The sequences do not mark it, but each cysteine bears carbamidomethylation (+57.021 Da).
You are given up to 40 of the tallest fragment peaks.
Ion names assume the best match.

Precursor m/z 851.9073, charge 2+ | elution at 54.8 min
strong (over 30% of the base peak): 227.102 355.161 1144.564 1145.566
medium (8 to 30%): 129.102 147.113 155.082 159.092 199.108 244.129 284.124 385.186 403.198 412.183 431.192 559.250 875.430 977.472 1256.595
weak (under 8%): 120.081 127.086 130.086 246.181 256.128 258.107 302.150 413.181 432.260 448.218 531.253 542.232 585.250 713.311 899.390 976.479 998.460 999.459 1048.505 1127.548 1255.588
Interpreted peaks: 147.11 y1; 246.18 y2; 432.26 y3; 875.43 y7; 976.48 y8; 1144.56 y10; 302.15 b3; 431.19 b4; 559.25 b5; 129.10 y1-H2O; 130.09 y1-NH3; 1255.59 y11-NH3; 413.18 b4-H2O; 403.20 a4; 531.25 a5; 284.12 int. GPE; 355.16 int. PEQ; 412.18 int. GPEQ; 585.25 int. PATGEE; 120.08 Imm-F; 159.09 Imm-W
Possible identities:
- FGPEQPATGEEQWVK | firm
Mods: none
Chemical formula: C77H111N19O25
Monoisotopic mass: 1701.7999 Da
Explained intensity: 49%
Cleavages seen: 8 of 14
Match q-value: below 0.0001
Observed mass: 1701.800 Da
Residues the ladder does not order: F1-P3, P6-A7, G9-Q12

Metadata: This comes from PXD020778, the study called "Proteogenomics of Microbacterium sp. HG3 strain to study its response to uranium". Species of origin: Microbacterium sp. The sample: strain: HG3. Proteins were cut into peptides with trypsin. Note that the instrument was Q Exactive HF.